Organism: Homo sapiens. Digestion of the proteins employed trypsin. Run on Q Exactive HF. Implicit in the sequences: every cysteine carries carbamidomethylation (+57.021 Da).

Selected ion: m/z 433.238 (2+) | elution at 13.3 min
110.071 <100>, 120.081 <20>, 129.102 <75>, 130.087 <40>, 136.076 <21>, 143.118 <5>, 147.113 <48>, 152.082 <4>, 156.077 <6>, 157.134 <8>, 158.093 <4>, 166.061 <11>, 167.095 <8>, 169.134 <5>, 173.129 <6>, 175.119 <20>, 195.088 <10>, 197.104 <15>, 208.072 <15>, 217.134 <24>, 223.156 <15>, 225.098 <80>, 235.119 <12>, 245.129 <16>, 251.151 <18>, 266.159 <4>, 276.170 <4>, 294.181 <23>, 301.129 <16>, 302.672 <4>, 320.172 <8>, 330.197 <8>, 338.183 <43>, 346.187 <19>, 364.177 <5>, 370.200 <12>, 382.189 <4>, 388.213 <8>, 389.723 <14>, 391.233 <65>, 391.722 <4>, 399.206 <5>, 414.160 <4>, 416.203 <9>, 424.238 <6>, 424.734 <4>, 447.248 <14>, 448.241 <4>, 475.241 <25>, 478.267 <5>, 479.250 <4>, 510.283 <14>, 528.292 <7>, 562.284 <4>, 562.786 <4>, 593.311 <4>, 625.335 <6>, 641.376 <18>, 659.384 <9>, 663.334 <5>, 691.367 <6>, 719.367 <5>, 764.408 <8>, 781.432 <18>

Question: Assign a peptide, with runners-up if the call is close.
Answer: SHLHPFK
Assignment confidence: 0.99

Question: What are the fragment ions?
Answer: imm(H) (110.071) | b2 (225.098) | y1-H2O (129.102) | y3 (391.233) | y1 (147.113) | b3 (338.183) | y1-NH3 (130.087) | b4 (475.241) | internal PF-CO (217.134) | y2 (294.181) | imm(F) (120.081) | y5 (641.376) | internal HL (251.151) | internal PF (245.129) | a2 (197.104) | internal HL-CO (223.156) | a4 (447.248) | y6++ (389.723) | y4-H2O (510.283) | internal HP (235.119) | b3-H2O (320.172) | y4 (528.292) | a6 (691.367) | b6 (719.367) | internal HPF (382.189) | y2-H2O (276.170)

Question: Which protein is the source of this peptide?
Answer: Extracellular sulfatase Sulf-1 (SULF1, Q8IWU6), residues 697 to 703.